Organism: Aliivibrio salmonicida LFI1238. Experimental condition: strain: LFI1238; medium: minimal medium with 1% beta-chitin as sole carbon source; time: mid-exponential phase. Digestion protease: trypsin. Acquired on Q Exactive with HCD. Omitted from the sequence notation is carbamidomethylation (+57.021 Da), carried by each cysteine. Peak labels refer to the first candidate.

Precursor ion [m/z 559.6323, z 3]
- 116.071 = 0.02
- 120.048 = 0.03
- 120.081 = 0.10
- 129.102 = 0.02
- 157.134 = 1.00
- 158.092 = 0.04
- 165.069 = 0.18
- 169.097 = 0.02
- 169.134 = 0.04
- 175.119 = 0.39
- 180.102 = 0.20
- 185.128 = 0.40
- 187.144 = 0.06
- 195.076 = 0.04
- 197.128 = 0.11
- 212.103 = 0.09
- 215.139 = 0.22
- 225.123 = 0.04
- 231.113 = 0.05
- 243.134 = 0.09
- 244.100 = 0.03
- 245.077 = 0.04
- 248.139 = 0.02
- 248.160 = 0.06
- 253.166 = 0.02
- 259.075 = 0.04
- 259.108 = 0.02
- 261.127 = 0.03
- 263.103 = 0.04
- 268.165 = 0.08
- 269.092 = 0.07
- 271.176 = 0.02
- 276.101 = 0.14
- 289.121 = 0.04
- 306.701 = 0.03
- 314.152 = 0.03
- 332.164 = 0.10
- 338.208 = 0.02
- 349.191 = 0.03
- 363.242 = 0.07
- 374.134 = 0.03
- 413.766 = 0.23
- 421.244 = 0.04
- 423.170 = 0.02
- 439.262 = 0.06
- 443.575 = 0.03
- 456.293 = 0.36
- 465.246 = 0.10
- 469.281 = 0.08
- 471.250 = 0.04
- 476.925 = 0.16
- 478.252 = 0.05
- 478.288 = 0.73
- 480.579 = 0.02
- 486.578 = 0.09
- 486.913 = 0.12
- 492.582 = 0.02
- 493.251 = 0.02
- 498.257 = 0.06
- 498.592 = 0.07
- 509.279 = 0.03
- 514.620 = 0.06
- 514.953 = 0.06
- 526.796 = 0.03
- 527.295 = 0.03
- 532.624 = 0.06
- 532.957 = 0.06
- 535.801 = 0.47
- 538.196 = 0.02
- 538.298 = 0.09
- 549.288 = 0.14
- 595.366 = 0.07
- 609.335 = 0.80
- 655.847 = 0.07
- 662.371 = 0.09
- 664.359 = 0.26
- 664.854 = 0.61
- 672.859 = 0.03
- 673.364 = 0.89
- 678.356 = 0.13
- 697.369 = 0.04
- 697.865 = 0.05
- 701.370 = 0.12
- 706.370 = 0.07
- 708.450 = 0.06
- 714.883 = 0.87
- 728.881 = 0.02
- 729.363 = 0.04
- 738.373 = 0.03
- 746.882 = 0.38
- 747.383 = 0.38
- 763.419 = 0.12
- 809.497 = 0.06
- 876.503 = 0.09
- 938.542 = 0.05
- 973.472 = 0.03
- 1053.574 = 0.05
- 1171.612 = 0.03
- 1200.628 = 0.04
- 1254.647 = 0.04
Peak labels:
- y1 +R, 175.119
- y4 +PAL, 456.293
- y5++ +R, 306.701
- y6++ +L, 363.242
- y7++ +T, 413.766
- y8++ +E, 478.288
- y9++ +D, 535.801
- y10++ +F, 609.335
- y11++ +Q, 673.364
- y12++ +M(ox), 746.882
- y12+++, 498.257
- b2 +AL, 185.128
- b3 +M(ox), 332.164
- y1-NH3, 158.092
- y2-NH3, 271.176
- y4-NH3, 439.262
- y5-NH3, 595.366
- y6-NH3, 708.450
- y7-NH3, 809.497
- y8-NH3, 938.542
- y8-H2O++, 469.281
- y9-NH3, 1053.574
- y9-H2O++, 526.796
- y10-NH3, 1200.628
- y11-H2O++, 664.359
- y11-NH3++, 664.854
- y12-CH4SO++, 714.883
- y12-NH3++, 738.373
- b3-CH4SO, 268.165
- b3-H2O, 314.152
- b11-CH4SO, 1254.647
- a2, 157.134
- precursor-CH4SO+++, 538.298
- PA internal, 169.097
- TL-CO internal, 187.144
- TL-H2O internal, 197.128
- TL internal, 215.139
- DE internal, 245.077
- LM(ox) internal, 261.127
- FD internal, 263.103
- M(ox)Q internal, 276.101
- M(ox)QF internal, 423.170
- M(ox)QFD internal, 538.196
- immonium F, 120.081
- y12+++ isotope, 498.592
- y9-H2O++ isotope, 527.295
- y12++ isotope, 747.383
Rank 1: ALM(ox)QFDETLRPALR (secure)
Modifications: oxidation on M3 | Formula: C73H121N21O22S | Theoretical neutral mass: 1675.8716 Da | Explained intensity: 75% | Bond coverage: 10 of 13